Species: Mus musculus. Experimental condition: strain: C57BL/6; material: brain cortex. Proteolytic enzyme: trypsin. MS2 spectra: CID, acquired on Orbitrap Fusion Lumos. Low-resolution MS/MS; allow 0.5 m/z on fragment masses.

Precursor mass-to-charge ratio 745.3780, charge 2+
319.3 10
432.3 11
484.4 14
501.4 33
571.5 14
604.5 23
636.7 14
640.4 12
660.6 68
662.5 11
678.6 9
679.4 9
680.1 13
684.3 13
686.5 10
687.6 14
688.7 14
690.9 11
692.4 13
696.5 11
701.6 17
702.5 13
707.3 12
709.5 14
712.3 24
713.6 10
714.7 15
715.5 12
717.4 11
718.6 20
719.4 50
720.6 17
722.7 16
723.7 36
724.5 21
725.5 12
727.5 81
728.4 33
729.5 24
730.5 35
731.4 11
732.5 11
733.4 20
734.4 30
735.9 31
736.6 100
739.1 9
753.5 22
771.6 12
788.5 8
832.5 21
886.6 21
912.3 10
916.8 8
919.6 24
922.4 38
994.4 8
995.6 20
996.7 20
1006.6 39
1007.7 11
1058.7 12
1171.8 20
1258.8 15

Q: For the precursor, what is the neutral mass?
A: Taking the proton mass 1.00728 off the m/z and then multiplying by 2 gives 1488.741 Da.

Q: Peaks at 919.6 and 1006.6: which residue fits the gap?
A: The step is 87.0; serine (S) has residue mass 87.0 and matches it.

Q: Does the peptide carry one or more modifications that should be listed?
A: No.

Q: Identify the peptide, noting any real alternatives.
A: {"AVEALSSLDGDLSGR": 0.99}

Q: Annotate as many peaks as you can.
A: 319.3 [y3], 432.3 [y4], 484.4 [b5], 571.5 [b6], 604.5 [y6], 640.4 [b7-H2O], 660.6 [y13²⁺], 719.4 [y7], 720.6 [y7 13C], 736.6 [precursor-H2O²⁺], 753.5 [b8-H2O], 771.6 [b8], 832.5 [y8], 886.6 [b9], 919.6 [y9], 1006.6 [y10], 1007.7 [y10 13C], 1058.7 [b11], 1171.8 [b12], 1258.8 [b13]

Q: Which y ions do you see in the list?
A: y3, y4, y6, y7, y8, y9, y10 and y13.

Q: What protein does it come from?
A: Creatine kinase B-type (Ckb, Q04447), residues 158 to 172.